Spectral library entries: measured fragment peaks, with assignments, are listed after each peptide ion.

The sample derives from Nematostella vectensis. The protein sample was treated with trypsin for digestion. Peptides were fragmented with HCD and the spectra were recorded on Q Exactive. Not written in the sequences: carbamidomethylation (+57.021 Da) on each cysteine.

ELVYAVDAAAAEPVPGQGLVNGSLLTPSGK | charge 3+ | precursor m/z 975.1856
204.134	7 (y2);
212.066	7;
215.138	8 (a2);
227.103	7 (int. EP);
229.093	20;
243.134	13 (b2);
283.140	27 (int. PGQ);
291.166	7 (y3);
294.181	23 (int. PVP);
340.156	6;
342.204	7 (b3);
370.208	8 (y4-H2O);
388.219	96 (y4);
393.249	8;
414.124	11;
425.251	9;
431.153	25;
453.245	15 (int. PGQGL);
464.287	13;
487.256	9 (b4-H2O);
489.267	37 (y5);
530.218	12;
552.312	14 (int. PGQGLV);
558.294	8 (b5-H2O);
576.304	11 (b5);
592.346	20;
602.351	11 (y6);
610.211	6;
627.238	8;
666.356	7;
675.370	8 (b6);
691.421	10;
715.442	7 (y7);
753.918	7 (y16-H2O++);
754.413	15 (y16-NH3++);
757.347	8;
762.373	7;
762.922	100 (y16++);
833.404	12;
859.485	15 (y9);
860.987	9 (y18++);
861.457	17 (y27+++);
862.405	7;
904.444	8;
932.473	17 (b9);
954.485	7;
973.529	29 (y10);
1003.506	20 (b10);
1033.571	16;
1072.600	20 (y11);
1074.551	11 (b11);
1117.528	12;
1119.620	7;
1137.627	12;
1193.599	39;
1203.595	10 (b12);
1204.585	10;
1242.714	15 (y13);
1306.679	19;
1420.727	32;
1519.792	9;
1524.837	45 (y16);
1720.950	7 (y18);
1721.943	11 (y18 iso1)
Conf.: 99%

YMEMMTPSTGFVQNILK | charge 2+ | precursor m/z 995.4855
147.113	8 (y1);
157.097	6;
175.119	8;
183.149	8;
187.145	8;
201.124	10;
215.139	10;
219.113	15;
233.095	8 (int. MT);
252.135	6;
260.197	7 (y2);
261.091	16 (int. ME);
267.116	34 (a2);
270.146	6;
274.103	9;
295.111	29 (b2);
347.172	8;
392.131	16 (int. MEM);
424.154	40 (b3);
429.186	12;
462.170	4;
475.171	7;
487.167	9;
487.324	7 (y4);
515.282	7;
542.268	8;
555.193	17 (b4);
558.203	9;
593.211	10;
602.337	8 (y11++);
610.238	8;
615.385	10 (y5);
629.240	10;
638.230	9;
654.429	6;
714.450	6 (y6);
804.488	6;
918.544	8 (y8);
924.450	5;
944.479	9;
971.075	6;
971.323	6;
981.646	6;
986.496	8;
1012.552	6;
1019.582	6 (y9);
1042.578	5;
1057.567	9;
1106.630	7 (y10);
1107.601	6;
1159.611	9;
1185.665	7 (y11-H2O);
1186.650	11 (y11-NH3);
1203.673	100 (y11);
1233.638	12;
1242.606	15;
1286.652	7;
1304.728	35 (y12);
1433.708	10;
1435.744	16 (y13);
1445.802	7;
1446.808	14;
1566.809	6 (y14);
1643.861	12
Conf.: 90%

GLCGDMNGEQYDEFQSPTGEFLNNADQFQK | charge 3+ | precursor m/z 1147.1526
245.077	11 (int. DE);
257.161	12 (y2-H2O);
258.145	22 (y2-NH3);
259.108	10;
275.170	21 (y2);
276.134	33 (int. FQ);
279.097	9 (int. YD);
331.143	18 (b3);
333.086	21 (int. CGD);
357.176	10;
385.172	36 (int. PTGE);
408.140	9 (int. YDE);
422.240	49 (y3);
472.205	20;
503.192	11 (b5);
532.240	9 (int. PTGEF);
533.274	17 (y4-NH3);
550.300	38 (y4);
619.272	10;
634.232	13 (b6);
645.320	11 (int. PTGEFL);
665.328	40 (y5);
732.357	9;
736.361	43 (y6);
748.279	9 (b7);
796.380	21 (y14-NH3++);
804.885	76 (y14++);
839.884	14 (y15-NH3++);
848.402	41 (y15++);
850.406	59 (y7);
903.926	9 (y16-NH3++);
916.337	10 (b9-H2O);
917.312	13 (b9-NH3);
934.335	12 (b9);
947.419	16 (y8-NH3);
964.446	100 (y8);
1000.536	9;
1001.035	19;
1045.375	13 (b10-NH3);
1059.479	9;
1060.493	12 (y9-NH3);
1062.400	15 (b10);
1077.531	74 (y9);
1107.543	12;
1224.602	75 (y10);
1225.629	37;
1340.485	14 (b12);
1353.652	16 (y11);
1410.664	31 (y12);
1437.752	22;
1438.745	22;
1452.514	10 (b13-NH3);
1469.509	17;
1470.527	19;
1511.712	17 (y13);
1561.806	10;
1590.738	9 (y14-H2O);
1591.740	16 (y14-NH3);
1599.590	9 (b14-NH3);
1608.767	80 (y14);
1695.800	40 (y15);
1744.661	10 (b15);
1814.638	11;
1831.677	10 (b16)
Conf.: 99%